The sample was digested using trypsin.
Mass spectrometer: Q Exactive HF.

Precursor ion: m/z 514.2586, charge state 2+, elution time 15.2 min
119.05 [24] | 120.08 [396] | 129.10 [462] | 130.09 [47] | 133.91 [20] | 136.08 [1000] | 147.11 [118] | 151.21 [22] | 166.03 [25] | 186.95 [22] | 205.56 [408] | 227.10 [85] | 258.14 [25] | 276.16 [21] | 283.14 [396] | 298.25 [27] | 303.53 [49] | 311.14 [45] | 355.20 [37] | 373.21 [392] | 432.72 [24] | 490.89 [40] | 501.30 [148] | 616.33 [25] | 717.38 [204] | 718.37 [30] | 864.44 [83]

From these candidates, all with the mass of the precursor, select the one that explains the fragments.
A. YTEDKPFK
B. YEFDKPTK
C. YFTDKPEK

C.

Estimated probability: 99%
Peak annotations:
- 120.08: F immonium
- 129.10: y1-H2O
- 130.09: y1-NH3
- 136.08: Y immonium
- 147.11: y1
- 227.10: internal-PE
- 258.14: y2-H2O
- 276.16: y2
- 283.14: a2
- 311.14: b2
- 355.20: y3-H2O
- 373.21: y3
- 432.72: y7++
- 501.30: y4
- 616.33: y5
- 717.38: y6
- 864.44: y7